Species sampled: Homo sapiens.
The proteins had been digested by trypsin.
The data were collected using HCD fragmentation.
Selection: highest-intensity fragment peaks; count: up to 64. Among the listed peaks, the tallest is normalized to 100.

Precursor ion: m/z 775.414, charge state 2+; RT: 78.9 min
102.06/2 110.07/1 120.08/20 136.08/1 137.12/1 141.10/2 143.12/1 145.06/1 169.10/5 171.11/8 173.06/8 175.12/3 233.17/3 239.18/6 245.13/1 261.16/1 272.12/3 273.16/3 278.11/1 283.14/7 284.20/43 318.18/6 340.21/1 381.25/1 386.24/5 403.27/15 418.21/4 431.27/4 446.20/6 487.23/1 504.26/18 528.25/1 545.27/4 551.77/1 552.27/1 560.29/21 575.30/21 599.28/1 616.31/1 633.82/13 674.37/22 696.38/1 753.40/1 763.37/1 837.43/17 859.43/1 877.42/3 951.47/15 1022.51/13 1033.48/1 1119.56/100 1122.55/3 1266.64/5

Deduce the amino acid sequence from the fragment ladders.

The precursor at m/z 775.414, charge 2+, has a neutral mass of 1548.813 Da.

y series, read from the C-terminus, starting from water plus a proton (19.018):
y1 175.12: +156.10 = R
y(n) 504.26: +329.14 = an unresolved gap
y(n) 575.30: +71.04 = A
y(n) 674.37: +99.07 = V
y(n) 837.43: +163.06 = Y
y(n) 951.47: +114.04 = N
y(n) 1022.51: +71.04 = A
y(n) 1119.56: +97.05 = P
y(n) 1266.64: +147.08 = F
From the final y ion to the whole peptide (MH+): 283.18 = an unresolved gap

b-ion series, N-terminus onward, starting at 1.007 (a proton):
b2 171.11: +170.10 = a gap (could be A + V, or G + L/I, in either order)
b3 284.20: +113.09 = L/I
b4 431.27: +147.07 = F

Partial sequence: [170.10 Da]LFPANYVA[329.14 Da]R. Read L as L or I.

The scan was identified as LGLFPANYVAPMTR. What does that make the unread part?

170.10 = LG (calculated 170.106)
329.14 = PMT (calculated 329.141)
Its calculated mass is 1548.812 Da, and the precursor gives 1548.813.

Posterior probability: 99%
Peak annotations: 120.08 [F immonium], 136.08 [Y immonium], 141.10 [int(PA-CO)], 143.12 [a2], 169.10 [int(PA)], 171.11 [b2], 175.12 [y1], 233.17 [int(LF-CO)], 245.13 [int(FP)], 261.16 [int(LF)], 278.11 [int(NY)], 283.14 [int(PAN)], 284.20 [b3], 318.18 [int(GLF)], 403.27 [a4], 431.27 [b4], 446.20 [int(PANY)], 487.23 [y4-NH3], 504.26 [y4], 545.27 [int(PANYV)], 551.77 [y10-NH3 2+], 552.27 [y10-NH3 2+ isotope], 560.29 [y10 2+], 575.30 [y5], 616.31 [int(PANYVA)], 633.82 [y11 2+], 674.37 [y6], 696.38 [b7-NH3], 837.43 [y7], 859.43 [b8-NH3], 951.47 [y8], 1022.51 [y9], 1119.56 [y10], 1266.64 [y11]